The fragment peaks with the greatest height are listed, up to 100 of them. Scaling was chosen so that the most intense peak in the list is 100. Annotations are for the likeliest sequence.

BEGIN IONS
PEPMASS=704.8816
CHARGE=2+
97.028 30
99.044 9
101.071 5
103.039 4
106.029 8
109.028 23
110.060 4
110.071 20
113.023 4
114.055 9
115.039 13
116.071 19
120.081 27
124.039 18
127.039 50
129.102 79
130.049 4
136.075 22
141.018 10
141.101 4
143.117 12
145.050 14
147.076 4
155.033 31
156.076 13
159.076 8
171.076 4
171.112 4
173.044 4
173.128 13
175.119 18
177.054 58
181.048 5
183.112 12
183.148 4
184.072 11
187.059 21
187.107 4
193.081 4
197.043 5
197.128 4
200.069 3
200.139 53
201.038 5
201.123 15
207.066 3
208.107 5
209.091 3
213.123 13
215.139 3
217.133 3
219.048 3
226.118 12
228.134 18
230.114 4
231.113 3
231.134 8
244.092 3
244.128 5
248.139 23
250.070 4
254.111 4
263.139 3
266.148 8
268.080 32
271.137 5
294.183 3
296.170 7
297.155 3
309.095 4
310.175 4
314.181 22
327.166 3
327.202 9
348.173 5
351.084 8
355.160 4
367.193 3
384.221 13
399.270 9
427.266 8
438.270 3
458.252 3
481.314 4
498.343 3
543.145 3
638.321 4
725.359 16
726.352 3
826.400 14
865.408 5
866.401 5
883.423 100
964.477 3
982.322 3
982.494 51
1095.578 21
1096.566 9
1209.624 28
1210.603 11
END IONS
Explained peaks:
175.119 → y_1
638.321 → y_6
725.359 → y_7
826.400 → y_8
883.423 → y_9
982.494 → y_10
1095.578 → y_11
1209.624 → y_12
200.139 → b_2
314.181 → b_3
427.266 → b_4
865.408 → y_9-H2O
866.401 → y_9-NH3
964.477 → y_10-H2O
183.112 → b_2-NH3
296.170 → b_3-H2O
297.155 → b_3-NH3
399.270 → a_4
327.202 → internal NLV
384.221 → internal NLVG
120.081 → immonium F
Best hit: AKNLVGTSGFTSAR
P(correct): 0.99
Next best: none found
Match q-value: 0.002
Protein match: Probable glucan endo-1,3-beta-glucosidase eglC (eglC, A2QH21)
Species: Aspergillus niger
Observed mass: 1407.749 Da
Termini: one end was not made by the enzyme
Residues whose order the peaks leave open: A1-K2, G9-A13

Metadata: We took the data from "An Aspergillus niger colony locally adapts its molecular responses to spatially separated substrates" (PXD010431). The material is from Aspergillus niger. Digest: trypsin. The data come from Q Exactive.